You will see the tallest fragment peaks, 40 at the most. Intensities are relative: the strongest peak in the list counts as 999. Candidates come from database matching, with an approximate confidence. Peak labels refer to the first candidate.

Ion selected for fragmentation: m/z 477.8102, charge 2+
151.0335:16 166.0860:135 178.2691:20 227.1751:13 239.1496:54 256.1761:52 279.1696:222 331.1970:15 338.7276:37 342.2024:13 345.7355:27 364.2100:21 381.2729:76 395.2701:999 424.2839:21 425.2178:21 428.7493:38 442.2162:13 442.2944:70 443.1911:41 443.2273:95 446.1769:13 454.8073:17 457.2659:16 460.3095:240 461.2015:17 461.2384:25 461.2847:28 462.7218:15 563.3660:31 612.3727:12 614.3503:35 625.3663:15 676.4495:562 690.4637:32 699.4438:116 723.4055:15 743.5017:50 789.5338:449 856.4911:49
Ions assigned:
mz,ion
166.0860,y1
227.1751,int LI
239.1496,b2-NH3
256.1761,b2
279.1696,y2
338.7276,b6(2+)
395.2701,b7(2+)
563.3660,b5
676.4495,b6
699.4438,y6
789.5338,b7
Call: VRPPLIIF
Chance of being right: 0.95
Modifications: none
Elemental formula: C48H79N11O9
Cleavages seen: 4 of 7
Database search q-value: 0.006
Protein's organism: Homo sapiens

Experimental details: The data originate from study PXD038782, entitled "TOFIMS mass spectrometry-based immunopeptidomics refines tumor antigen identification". organism=Homo sapiens. HLA class I and II immunoaffinity purification (W6/32, Tü39, L243); peptides analysed in technical replicates on nanoElute-timsTOF Pro in PASEF mode with CID, or on Ultimate 3000-Orbitrap Fusion Lumos with CID/HCD, 90 min gradient. Experimental condition: extract: HLA ligand immunoaffinity purification; method: Orbitrap Fusion Lumos DDA. The analysis was done without digesting the sample with a protease. The method of fragmentation was CID.